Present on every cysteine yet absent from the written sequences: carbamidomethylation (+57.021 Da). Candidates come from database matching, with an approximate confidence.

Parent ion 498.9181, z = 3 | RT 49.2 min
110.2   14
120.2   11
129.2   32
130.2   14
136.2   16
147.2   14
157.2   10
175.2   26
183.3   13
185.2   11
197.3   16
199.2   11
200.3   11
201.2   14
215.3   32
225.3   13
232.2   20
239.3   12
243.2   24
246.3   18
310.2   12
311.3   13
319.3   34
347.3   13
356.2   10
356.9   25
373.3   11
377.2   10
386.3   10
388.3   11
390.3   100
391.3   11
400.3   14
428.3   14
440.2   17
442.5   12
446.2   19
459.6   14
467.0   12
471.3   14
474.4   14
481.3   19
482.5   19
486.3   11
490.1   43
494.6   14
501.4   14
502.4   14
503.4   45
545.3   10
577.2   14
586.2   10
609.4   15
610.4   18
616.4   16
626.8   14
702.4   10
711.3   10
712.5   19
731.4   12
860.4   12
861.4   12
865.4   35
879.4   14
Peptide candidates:
  (+26)-ESYTKEDLLASGR (fairly confident, 85%)
  another sequence or form (doubtful, 15%)
Share of listed intensity explained: 36% | Bonds covered: 10 of 12 | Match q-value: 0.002 | Observed mass: 1493.732 Da | Order not shown by the fragments: E1-S2, T4-K5
Peaks accounted for:
  136.2 immonium Y
  175.2 y1
  215.3 a2 or y2-NH3
  232.2 y2
  243.2 b2
  319.3 y3
  390.3 y4
  391.3 y4 M+1
  440.2 b7^2
  503.4 y5
  545.3 y10^2
  616.4 y6
  731.4 y7
  860.4 y8
  861.4 b7-H2O
  879.4 b7

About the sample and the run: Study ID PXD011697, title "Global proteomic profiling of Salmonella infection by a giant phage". Organism(s): Salmonella phage SPN3US. Recorded for this sample: material: cells; medium: M9CA medium with glucose. Protein cleavage by trypsin. Instrument: Orbitrap Fusion Lumos. Expect fragment mass errors of up to 0.5 m/z.